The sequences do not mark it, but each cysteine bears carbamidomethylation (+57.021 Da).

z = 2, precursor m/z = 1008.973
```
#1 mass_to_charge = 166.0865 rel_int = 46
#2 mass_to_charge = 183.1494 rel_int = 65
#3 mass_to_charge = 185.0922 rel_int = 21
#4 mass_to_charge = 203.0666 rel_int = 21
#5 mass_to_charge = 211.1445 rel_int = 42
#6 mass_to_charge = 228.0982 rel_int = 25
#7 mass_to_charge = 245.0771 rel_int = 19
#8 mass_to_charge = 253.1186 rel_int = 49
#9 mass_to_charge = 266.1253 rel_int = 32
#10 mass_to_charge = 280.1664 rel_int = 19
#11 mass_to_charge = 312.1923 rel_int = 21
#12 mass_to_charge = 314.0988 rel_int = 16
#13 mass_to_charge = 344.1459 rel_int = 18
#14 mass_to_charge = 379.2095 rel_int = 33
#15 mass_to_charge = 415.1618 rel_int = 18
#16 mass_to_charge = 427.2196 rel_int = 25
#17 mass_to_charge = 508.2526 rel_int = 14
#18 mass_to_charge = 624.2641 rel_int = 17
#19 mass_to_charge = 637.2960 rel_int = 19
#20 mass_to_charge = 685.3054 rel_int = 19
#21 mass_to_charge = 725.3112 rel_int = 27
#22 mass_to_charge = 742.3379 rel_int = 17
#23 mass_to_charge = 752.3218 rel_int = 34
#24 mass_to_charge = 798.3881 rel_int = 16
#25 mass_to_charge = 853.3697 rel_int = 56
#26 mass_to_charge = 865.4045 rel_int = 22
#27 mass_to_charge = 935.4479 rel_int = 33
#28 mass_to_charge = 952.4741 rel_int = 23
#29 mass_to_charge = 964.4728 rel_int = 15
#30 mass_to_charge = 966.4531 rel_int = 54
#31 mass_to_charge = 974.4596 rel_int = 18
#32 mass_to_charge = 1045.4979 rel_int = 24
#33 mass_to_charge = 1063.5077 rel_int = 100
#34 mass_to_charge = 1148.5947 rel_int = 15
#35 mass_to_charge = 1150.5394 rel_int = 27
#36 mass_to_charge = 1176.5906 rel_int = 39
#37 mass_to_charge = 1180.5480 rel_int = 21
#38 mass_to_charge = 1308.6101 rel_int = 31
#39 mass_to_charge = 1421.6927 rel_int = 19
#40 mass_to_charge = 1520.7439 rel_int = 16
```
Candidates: {"GTSPLTDEELHQIVEDSF": 0.90}
Modified residues: none | Backbone bonds with an ion: 6 of 17 | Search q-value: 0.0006 | From protein: Probable S-adenosylmethionine synthase 1 (sams-1, O17680) | Neutral mass: 2015.931 Da | Order not fixed by the main ion series: G1-L10, V14-D16
Peak annotations: y2 = 253.1186, y1 = 166.0865, b12 = 1308.6101, b3-H2O = 228.0982, b11 = 1180.5480, b13 = 1421.6927, y8 = 974.4596

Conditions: The sample originates from Caenorhabditis elegans. Experimental condition: strain: syp-4::ha(ie29); gfp::cosa-1(meIs8); genotype: HA-tagged SYP-4, GFP-tagged COSA-1; material: meiotic nuclei from germline; time: young adult (48 hours after L1); medium: peptone-enriched nematode growth medium with E. coli OP50; treatment: bait: anti-HA antibody (SYP-4::HA); extract: anti-HA immunoprecipitation, in-gel digestion. The protease used was chymotrypsin.